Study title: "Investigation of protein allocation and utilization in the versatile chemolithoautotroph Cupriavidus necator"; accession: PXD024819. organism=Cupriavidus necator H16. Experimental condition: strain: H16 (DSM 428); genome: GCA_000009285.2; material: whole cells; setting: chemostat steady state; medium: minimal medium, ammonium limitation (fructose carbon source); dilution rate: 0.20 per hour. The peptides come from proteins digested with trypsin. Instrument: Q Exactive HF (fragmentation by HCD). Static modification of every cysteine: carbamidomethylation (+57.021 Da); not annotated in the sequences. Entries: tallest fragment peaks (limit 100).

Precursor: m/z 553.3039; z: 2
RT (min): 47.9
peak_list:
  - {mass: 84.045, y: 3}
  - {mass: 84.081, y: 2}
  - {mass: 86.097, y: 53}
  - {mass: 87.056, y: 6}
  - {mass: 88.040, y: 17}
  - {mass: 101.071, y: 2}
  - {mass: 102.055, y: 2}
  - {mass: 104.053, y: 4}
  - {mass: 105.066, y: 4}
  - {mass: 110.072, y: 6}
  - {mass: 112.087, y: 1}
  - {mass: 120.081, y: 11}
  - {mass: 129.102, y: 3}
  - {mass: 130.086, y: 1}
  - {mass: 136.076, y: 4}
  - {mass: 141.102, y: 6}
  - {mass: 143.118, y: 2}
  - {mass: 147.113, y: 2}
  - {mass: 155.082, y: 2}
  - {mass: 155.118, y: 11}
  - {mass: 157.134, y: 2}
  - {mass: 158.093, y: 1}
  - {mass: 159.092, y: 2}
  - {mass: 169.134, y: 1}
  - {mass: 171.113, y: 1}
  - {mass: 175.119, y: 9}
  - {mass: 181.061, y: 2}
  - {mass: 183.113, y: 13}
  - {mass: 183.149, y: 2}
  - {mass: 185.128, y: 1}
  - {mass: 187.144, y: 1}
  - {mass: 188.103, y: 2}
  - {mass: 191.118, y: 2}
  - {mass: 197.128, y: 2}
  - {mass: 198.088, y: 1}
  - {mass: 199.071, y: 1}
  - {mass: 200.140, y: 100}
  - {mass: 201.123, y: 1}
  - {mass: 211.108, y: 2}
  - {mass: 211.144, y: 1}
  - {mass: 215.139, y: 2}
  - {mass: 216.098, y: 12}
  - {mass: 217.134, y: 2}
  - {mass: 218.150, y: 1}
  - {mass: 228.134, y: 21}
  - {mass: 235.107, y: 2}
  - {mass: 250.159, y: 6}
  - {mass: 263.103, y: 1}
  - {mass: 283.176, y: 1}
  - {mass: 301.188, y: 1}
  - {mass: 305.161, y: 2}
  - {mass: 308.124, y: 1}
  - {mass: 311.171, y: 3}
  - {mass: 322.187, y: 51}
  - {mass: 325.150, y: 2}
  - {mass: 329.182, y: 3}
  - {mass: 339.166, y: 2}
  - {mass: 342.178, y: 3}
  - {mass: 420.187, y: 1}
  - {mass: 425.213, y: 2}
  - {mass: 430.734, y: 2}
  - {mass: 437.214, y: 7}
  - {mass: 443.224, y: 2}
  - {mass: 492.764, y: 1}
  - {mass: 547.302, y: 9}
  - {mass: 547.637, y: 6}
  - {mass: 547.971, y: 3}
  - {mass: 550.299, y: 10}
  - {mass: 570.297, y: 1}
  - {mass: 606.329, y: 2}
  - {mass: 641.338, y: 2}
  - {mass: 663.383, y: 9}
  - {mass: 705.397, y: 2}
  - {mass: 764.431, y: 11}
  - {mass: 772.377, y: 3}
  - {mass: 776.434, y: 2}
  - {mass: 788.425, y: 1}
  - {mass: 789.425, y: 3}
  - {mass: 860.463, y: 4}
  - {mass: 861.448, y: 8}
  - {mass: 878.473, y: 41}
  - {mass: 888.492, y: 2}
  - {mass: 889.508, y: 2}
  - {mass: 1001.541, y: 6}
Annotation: y1 +R = 175.119 | y2 +F = 322.187 | y3 +D = 437.214 | y4 +I = 550.299 | y5 +L = 663.383 | y6 +T = 764.431 | y7 +N = 878.473 | b2 +NI = 228.134 | b3 +N = 342.178 | b4 +T = 443.224 | y1-NH3 = 158.093 | y2-NH3 = 305.161 | y3-NH3 = 420.187 | y7-H2O = 860.463 | y7-NH3 = 861.448 | y7-H2O^2 = 430.734 | b2-NH3 = 211.108 | b3-NH3 = 325.150 | b4-H2O = 425.213 | a1 = 87.056 | a2 = 200.140 | int TL-CO = 187.144 | int NT-CO = 188.103 | int TL-H2O = 197.128 | int NT-H2O = 198.088 | int TL = 215.139 | int NT = 216.098 | int DF-CO = 235.107 | int DF = 263.103 | int INT-H2O = 311.171 | int INT = 329.182 | imm(L/I) = 86.097 | imm(D) = 88.040 | imm(R-NH3) = 112.087 | imm(F) = 120.081
Proposed peptide: NINTLIDFR
Estimated confidence: 99%
Could also be: none
Modifications: none | Chemical formula: C49H80N14O15 | Theoretical neutral mass: 1104.5928 Da | Mass error: +0.4 ppm | Matched intensity: 74% | Backbone bonds with an ion: 7 of 8 | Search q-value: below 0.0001 | Taxon: Cupriavidus necator | Measured neutral mass: 1104.593 Da